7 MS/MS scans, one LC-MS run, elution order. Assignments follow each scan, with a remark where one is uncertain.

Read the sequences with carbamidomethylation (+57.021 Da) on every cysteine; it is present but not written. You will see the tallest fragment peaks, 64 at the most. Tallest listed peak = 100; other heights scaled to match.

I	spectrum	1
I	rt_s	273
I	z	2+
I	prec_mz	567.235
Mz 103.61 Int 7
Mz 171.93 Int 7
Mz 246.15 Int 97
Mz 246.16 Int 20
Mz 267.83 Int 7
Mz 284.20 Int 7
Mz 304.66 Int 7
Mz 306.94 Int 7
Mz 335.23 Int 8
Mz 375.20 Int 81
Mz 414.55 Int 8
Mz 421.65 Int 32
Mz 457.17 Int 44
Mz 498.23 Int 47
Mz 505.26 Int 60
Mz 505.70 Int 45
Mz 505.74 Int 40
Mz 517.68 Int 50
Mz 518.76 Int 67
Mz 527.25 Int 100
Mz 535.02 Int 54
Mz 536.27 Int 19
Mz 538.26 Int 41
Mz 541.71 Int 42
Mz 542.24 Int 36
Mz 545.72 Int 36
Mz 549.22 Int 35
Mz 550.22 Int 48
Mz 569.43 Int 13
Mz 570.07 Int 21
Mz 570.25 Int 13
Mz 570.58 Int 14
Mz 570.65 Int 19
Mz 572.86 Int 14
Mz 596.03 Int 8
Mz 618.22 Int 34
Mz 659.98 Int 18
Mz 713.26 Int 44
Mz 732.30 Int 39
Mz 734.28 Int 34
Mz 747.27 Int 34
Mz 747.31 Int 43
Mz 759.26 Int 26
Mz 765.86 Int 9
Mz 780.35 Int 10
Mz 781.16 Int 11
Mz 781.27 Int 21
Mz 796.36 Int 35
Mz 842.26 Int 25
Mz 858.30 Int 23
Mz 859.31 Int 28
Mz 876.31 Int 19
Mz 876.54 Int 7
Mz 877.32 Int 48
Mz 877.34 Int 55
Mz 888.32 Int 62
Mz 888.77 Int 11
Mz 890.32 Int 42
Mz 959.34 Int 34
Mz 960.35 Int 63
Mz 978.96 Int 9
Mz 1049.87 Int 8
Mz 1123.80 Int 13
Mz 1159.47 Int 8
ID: TREEY(ph)EAR [99%]
PTMs: phosphorylation on Y5; Formula: C43H69N14O20P; Residues the ladder does not order: T1-R2
Fragment assignments: 375.20: y3, 618.22: y4, 747.27: y5, 876.31: y6, 759.26: b5, 888.32: b6, 959.34: b7, 858.30: y6-H2O, 498.23: b4-H2O

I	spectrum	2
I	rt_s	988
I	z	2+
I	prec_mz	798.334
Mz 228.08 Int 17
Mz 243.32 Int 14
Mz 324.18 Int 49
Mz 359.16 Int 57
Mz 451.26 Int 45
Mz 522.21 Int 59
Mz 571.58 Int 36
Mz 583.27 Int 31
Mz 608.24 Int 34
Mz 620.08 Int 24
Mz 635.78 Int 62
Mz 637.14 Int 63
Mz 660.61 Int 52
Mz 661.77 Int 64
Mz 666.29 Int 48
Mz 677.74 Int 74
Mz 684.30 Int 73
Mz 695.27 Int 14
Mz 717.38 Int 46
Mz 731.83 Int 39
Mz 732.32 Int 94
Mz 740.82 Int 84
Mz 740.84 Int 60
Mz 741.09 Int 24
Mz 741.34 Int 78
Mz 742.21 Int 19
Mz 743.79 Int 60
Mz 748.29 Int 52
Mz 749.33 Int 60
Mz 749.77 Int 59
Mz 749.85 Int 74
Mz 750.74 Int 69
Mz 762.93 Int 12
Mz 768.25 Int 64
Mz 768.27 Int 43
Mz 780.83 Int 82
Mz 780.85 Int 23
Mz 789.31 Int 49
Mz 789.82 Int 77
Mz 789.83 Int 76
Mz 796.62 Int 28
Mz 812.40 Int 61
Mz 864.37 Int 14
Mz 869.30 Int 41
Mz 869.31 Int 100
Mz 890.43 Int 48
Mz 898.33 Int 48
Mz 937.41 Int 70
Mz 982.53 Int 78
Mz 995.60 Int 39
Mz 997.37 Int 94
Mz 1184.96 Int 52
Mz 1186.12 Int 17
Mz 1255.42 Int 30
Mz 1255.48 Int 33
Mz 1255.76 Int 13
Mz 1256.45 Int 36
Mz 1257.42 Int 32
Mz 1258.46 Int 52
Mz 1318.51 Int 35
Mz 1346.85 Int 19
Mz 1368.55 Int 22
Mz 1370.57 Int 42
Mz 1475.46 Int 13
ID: QVIEEQTTSHES(ph)Q [50%]; QVIEEQTTS(ph)HESQ [30%]; QVIEEQTT(ph)SHESQ [10%]
These differ only in where the modification sits.
Fragment assignments (top candidate): 768.25: y6, 869.30: y7, 997.37: y8, 1368.55: y11, 635.78: y11-H3PO4^2+, 749.33: p-H3PO4^2+, 789.31: p-H2O^2+, 789.82: p-NH3^2+

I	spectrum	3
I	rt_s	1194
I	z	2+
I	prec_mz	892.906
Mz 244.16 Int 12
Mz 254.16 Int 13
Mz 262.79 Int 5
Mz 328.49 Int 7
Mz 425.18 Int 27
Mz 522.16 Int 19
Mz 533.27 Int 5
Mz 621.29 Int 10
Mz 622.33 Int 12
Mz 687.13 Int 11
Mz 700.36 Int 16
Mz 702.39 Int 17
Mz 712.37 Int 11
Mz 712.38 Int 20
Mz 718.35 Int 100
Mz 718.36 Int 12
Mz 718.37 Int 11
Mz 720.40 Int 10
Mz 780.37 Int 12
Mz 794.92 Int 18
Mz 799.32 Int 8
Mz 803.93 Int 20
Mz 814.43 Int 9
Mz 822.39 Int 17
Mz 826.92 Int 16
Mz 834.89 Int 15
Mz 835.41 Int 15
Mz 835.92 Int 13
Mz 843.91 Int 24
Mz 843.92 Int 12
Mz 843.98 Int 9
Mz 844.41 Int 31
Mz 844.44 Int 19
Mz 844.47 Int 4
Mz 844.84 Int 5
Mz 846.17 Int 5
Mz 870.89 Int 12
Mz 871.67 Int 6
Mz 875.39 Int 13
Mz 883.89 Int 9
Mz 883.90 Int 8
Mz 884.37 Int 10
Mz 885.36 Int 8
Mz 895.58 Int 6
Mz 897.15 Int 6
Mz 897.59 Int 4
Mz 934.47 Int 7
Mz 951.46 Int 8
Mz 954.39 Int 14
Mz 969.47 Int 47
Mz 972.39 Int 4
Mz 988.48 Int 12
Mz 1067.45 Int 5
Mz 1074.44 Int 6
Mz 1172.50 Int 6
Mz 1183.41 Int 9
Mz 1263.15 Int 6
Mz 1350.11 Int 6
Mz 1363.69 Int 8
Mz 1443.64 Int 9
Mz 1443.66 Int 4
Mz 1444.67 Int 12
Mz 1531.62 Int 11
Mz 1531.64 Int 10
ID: RPGNSTVTSS(ph)PPVT(ph)PK [85%]; RPGNSTVTS(ph)SPPVT(ph)PK [5%]
These differ only in where the modification sits.
PTMs: phosphorylation on S10 and phosphorylation on T14; Formula: C69H119N21O30P2; Residues the ladder does not order: R1-P2, G3-T6, P12-V13, P15-K16
Fragment assignments (top candidate): 244.16: y2, 425.18: y3, 621.29: y5, 718.35: y6, 885.36: y7, 972.39: y8, 1172.50: y10, 1531.64: y14, 254.16: b2, 712.37: b7, 1067.45: b10, 954.39: y8-H2O, 969.47: b10-H3PO4, 1443.66: b14-H3PO4, 843.92: p-H3PO4^2+, 883.90: p-H2O^2+

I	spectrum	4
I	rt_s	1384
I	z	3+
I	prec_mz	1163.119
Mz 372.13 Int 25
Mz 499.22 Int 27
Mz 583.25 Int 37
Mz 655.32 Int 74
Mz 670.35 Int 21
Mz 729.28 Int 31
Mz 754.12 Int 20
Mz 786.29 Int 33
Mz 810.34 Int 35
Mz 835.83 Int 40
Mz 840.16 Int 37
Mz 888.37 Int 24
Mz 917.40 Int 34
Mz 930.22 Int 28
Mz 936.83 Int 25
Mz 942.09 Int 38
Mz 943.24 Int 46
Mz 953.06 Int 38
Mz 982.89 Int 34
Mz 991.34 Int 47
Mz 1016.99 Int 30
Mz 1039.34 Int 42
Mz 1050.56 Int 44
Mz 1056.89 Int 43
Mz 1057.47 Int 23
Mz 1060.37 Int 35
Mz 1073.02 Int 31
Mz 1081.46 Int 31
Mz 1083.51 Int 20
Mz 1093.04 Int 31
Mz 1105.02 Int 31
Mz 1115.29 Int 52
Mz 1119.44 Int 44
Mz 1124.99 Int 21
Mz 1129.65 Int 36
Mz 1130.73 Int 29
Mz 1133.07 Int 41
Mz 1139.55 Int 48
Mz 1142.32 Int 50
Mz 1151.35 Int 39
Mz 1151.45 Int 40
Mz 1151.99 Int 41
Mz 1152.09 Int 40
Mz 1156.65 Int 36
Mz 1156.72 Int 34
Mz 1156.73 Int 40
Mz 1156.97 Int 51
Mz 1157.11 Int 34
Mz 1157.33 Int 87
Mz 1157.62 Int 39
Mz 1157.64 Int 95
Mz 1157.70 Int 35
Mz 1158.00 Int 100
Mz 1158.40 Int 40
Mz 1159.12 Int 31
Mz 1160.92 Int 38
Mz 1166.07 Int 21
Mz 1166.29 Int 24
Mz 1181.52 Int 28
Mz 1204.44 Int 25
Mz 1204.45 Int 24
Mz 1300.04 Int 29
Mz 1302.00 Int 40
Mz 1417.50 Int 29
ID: KSSSGNENDEQDSDNANMSTQS(ph)PVSSEEYDR [20%]; KS(ph)SSGNENDEQDSDNANMSTQSPVSSEEYDR [10%]; KSSS(ph)GNENDEQDSDNANMSTQSPVSSEEYDR [5%]; KSS(ph)SGNENDEQDSDNANMSTQSPVSSEEYDR [5%]; another sequence or form [60%]
These differ only in where the modification sits.
Fragment assignments (top candidate): 1081.46: y9, 1302.00: b24^2+, 1157.11: p-H2O^3+

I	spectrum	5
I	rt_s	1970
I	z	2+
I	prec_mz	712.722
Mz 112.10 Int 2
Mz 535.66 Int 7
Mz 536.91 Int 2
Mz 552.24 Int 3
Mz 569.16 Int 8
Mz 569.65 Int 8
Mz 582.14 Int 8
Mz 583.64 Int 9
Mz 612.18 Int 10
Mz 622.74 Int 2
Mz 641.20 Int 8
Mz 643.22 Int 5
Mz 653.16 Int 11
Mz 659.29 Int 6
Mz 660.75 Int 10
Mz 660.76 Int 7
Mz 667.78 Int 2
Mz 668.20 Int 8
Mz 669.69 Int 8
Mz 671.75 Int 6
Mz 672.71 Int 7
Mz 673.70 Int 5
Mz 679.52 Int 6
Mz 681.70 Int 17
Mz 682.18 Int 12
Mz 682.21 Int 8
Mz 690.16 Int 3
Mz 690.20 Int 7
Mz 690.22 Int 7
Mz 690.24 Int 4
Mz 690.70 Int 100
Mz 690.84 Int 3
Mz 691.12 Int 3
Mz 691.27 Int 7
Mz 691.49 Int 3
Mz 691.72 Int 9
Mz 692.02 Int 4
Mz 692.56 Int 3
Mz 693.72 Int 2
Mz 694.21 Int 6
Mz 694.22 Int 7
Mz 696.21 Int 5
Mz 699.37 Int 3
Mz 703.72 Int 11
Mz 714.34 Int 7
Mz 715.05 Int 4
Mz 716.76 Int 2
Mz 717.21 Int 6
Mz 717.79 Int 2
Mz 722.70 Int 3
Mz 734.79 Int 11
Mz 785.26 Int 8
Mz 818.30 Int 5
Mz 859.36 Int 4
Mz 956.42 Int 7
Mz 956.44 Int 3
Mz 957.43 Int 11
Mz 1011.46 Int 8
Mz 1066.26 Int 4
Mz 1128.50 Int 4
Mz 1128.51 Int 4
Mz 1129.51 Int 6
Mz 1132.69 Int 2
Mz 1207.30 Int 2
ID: DNS(ph)T(ph)MGYMM(ox)AK [35%]; DNS(ph)T(ph)MGYM(ox)MAK [25%]; another sequence or form [40%]
These differ only in where the modification sits.
Fragment assignments (top candidate): 659.29: y5, 1207.30: b9, 691.12: b5-H2O, 703.72: p-H2O^2+

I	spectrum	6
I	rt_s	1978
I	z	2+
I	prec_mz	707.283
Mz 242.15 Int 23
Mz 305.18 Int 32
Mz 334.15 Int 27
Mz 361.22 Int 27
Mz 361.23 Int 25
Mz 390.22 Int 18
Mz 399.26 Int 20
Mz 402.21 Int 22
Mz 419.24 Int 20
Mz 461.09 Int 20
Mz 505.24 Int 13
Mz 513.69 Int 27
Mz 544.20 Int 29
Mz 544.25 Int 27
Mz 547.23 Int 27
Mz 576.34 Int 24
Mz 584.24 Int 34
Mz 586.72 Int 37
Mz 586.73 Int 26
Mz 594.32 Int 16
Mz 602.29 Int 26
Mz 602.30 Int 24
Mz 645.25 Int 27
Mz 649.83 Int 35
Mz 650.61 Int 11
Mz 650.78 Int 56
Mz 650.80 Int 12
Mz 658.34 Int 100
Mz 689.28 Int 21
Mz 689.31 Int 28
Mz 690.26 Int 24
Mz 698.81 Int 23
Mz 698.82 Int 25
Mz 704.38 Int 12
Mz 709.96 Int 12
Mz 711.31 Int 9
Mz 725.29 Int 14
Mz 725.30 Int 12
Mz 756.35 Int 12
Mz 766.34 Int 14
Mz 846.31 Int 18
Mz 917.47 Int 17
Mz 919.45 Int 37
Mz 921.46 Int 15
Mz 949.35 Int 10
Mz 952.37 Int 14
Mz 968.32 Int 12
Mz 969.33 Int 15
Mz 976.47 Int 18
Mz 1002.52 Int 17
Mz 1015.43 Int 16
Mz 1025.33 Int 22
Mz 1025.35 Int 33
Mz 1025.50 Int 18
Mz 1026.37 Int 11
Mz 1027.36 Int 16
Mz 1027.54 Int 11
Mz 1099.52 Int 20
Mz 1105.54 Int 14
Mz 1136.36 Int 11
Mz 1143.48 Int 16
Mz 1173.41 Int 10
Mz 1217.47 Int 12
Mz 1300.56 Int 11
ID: IGAFGY(ph)MECSAK [90%]
PTMs: phosphorylation on Y6; Formula: C58H89N14O21PS2; Residues the ladder does not order: I1-A3, M7-E8, S10-K12
Fragment assignments: 305.18: y3, 725.30: y6, 968.32: y7, 1025.35: y8, 586.72: y9^2+, 242.15: b3, 689.28: b6, 949.35: b8

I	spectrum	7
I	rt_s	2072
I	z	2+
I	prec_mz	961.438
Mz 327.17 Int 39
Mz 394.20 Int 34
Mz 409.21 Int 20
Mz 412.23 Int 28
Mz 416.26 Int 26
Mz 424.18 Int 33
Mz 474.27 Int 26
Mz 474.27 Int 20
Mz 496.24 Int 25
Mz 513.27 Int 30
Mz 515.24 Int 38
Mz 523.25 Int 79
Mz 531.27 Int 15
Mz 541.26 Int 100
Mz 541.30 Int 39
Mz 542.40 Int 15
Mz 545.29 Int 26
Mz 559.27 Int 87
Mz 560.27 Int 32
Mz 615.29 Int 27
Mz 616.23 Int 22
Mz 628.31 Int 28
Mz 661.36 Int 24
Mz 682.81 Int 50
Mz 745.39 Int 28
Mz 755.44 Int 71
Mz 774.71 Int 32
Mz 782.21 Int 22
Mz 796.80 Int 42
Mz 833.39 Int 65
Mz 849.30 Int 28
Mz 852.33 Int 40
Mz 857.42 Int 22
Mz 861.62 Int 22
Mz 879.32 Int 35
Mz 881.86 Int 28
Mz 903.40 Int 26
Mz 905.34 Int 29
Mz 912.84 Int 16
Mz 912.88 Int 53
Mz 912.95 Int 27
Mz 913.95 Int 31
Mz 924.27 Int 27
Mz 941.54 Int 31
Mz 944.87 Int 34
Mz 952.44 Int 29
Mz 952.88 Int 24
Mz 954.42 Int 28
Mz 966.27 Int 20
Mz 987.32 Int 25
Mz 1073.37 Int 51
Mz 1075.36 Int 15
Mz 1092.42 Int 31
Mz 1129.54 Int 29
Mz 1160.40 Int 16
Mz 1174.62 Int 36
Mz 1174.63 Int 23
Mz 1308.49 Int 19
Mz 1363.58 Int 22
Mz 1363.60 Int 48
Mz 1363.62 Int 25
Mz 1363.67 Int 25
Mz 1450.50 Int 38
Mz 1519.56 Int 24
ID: AATESVPCSPS(ph)PLAGEIR [65%]; AATESVPCS(ph)PSPLAGEIR [25%]
These differ only in where the modification sits.
Fragment assignments (top candidate): 474.27: y4, 755.44: y7, 1363.60: y12, 559.27: b6, 541.26: b6-H2O, 952.44: p-H2O^2+

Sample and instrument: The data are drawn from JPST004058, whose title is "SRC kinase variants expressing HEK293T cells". The biological material was derived from Homo sapiens. The protease here was trypsin.